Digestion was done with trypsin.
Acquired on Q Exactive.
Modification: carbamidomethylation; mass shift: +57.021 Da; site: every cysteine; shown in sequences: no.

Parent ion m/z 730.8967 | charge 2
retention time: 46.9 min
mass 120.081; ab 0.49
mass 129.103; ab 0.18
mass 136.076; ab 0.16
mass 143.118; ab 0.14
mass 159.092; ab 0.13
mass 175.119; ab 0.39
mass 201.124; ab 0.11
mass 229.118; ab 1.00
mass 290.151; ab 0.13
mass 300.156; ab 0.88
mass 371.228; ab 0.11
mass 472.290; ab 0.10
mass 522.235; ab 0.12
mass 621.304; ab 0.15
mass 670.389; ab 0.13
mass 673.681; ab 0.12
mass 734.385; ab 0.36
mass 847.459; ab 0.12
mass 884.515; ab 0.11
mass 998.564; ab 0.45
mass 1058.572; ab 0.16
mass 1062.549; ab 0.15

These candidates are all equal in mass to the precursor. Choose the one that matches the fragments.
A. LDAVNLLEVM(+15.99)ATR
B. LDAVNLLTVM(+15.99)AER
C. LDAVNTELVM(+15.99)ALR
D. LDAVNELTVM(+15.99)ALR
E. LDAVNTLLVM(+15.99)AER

The answer is LDAVNTLLVM(+15.99)AER, option E.

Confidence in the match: almost certain, 99%
Fragment annotation: {"175.119": "y1", "201.124": "a2", "229.118": "b2", "300.156": "b3", "522.235": "y4", "621.304": "y5", "670.389": "y6-CH4SO", "734.385": "y6", "847.459": "y7", "884.515": "y8-CH4SO", "998.564": "y9-CH4SO", "1062.549": "y9"}